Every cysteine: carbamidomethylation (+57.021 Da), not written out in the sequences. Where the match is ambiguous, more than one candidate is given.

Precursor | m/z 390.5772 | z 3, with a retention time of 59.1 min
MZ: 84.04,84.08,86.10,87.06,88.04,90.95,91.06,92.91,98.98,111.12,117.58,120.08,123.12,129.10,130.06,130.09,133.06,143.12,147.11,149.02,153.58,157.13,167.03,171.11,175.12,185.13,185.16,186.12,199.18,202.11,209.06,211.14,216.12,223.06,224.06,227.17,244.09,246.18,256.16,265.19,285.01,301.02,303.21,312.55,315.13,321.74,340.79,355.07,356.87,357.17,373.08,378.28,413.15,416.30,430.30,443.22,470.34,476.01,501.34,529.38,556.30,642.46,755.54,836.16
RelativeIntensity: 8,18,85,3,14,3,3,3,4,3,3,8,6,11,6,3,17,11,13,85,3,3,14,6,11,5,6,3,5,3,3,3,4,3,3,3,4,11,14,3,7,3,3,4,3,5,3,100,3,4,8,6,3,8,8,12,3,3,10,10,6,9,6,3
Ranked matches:
- KAQDLLAALVK, 99%
Mods: none
Chemical formula: C53H96N14O15
Mass error: -7.0 ppm
Share of listed intensity explained: 34%
Bonds covered: 6 of 10
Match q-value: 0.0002
Protein match: DNA 3'-5' helicase (NITMOv2_1186, A0A0K2G9J8)
Location: 447-457
Taxon: Nitrospira moscoviensis
Precursor neutral mass: 1168.710 Da
Peak labels: Q-NH3 immonium = 84.04 | K-NH3 immonium = 84.08 | L/I immonium = 86.10 | D immonium = 88.04 | y1-H2O = 129.10 | y1-NH3 = 130.09 | y1 = 147.11 | y2 = 246.18 | int(LAA) = 256.16 | int(AQD) = 315.13 | int(QDL) = 357.17 | y4 = 430.30 | b4 = 443.22 | y5 = 501.34 | b5 = 556.30

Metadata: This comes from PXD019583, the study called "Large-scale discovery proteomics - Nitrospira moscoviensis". Sample species: Nitrospira moscoviensis. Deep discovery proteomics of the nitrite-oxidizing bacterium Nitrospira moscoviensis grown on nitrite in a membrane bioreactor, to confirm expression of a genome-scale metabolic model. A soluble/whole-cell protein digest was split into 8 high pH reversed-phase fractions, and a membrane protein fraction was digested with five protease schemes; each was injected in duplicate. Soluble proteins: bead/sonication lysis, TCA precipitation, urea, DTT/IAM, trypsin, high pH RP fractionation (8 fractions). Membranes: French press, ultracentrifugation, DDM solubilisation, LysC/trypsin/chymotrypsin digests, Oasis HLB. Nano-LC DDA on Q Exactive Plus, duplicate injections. The sample: run type: fraction series; strain: M-1; genome: NZ_CP011801.1; material: cells; medium: NOB mineral salts medium with nitrite; setting: membrane bioreactor, steady state; extract: soluble protein fraction, high pH reversed-phase fractionated; fraction: high pH fraction 6. The proteins had been digested by trypsin.